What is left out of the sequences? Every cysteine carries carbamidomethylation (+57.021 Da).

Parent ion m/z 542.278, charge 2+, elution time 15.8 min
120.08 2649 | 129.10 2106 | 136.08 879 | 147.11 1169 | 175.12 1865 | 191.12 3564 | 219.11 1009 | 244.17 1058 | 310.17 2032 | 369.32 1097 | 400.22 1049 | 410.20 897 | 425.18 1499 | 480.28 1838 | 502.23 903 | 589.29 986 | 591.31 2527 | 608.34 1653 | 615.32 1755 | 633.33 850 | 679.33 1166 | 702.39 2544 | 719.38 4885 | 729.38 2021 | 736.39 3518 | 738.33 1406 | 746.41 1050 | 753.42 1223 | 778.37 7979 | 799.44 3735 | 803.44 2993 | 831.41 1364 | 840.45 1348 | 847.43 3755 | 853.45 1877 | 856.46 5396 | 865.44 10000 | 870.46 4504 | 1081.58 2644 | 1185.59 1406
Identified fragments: y(1) +K = 147.11; y(2) +Y = 310.17; y(4) +GL = 480.28; y(5) +Q = 608.34; y(6) +Q = 736.39; y(7) +E = 865.44; b(2) +AF = 219.11; y(1)-H2O = 129.10; y(5)-NH3 = 591.31; y(6)-NH3 = 719.38; y(7)-H2O = 847.43; a(2) = 191.12; immonium F = 120.08; immonium Y = 136.08
Possible identities:
#1 AFEQQGLYK: 99%
Calculated monoisotopic mass: 1082.5397 Da; Bond coverage: 6 of 8; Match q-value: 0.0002; Source protein: PB1 domain-containing protein (CHLRE_10g430501v5, A0A2K3D9U2); Observed mass: 1082.541 Da; Residues whose order the peaks leave open: A1-F2, G6-L7

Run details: The sample was sourced from Chlamydomonas reinhardtii. Conditions of this sample: material: cells, membrane-enriched pellet; treatment: control (UV-B blocked); time: 16 h; medium: High Salt Medium. The peptides come from proteins digested with trypsin. Source instrument: Q Exactive HF.